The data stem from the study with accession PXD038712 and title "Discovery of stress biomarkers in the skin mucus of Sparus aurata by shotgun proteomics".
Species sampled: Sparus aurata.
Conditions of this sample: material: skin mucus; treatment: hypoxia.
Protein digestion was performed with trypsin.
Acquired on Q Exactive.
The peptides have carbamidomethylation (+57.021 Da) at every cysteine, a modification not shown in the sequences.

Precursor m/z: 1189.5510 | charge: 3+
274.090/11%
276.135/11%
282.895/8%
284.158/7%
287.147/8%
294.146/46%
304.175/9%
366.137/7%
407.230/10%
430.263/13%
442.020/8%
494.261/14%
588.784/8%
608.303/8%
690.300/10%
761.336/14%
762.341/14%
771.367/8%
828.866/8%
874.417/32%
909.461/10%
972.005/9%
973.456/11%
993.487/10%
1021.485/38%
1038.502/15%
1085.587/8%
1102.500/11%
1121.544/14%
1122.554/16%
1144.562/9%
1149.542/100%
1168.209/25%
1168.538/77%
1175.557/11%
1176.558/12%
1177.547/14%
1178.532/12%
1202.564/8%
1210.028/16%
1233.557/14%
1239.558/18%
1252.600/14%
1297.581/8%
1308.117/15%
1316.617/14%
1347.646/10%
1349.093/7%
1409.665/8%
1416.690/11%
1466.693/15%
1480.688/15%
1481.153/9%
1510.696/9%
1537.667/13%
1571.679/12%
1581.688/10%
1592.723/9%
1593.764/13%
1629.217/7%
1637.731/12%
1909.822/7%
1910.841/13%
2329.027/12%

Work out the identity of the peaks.
276.135  y2-H2O
287.147  b2-NH3
294.146  y2
304.175  b2
407.230  y3
430.263  y4-CH4SO
494.261  y4
608.303  y5
690.300  b5
761.336  b6
771.367  y6
828.866  y14++
874.417  b7
909.461  y8-CH4SO
973.456  y8
993.487  a8
1021.485  b8
1038.502  y9-CH4SO
1102.500  y9
1121.544  a9
1122.554  a9 M+1
1149.542  b9
1168.209  prec-CH4SO+++
1168.538  prec-CH4SO+++ M+1
1175.557  y10-CH4SO
1176.558  y10-CH4SO M+1
1239.558  y10
1297.581  b22++
1409.665  y12
1480.688  b12
1571.679  b27-H2O++
1592.723  y14-CH4SO
1593.764  b13
1909.822  y17-CH4SO
1910.841  y17-CH4SO M+1

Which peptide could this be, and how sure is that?
FRCPEALFQPSFLGMESCGIHETTYNSIM(ox)K
Conf.: confident
Alternatives: none

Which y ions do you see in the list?
y2, y3, y4, y5, y6, y8, y9, y10, y12 and y14.

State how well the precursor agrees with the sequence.
Since the calculated m/z is 1189.5452, the error works out to +4.9 ppm.

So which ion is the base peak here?
The ion b9 gives the peak at m/z 1149.542; it corresponds to the first 9 residues (FRCPEALFQ), charge 1+.

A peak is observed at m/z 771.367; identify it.
The annotation at m/z 771.367 is y6, which stands for the last 6 residues (YNSIMK), charge 1+.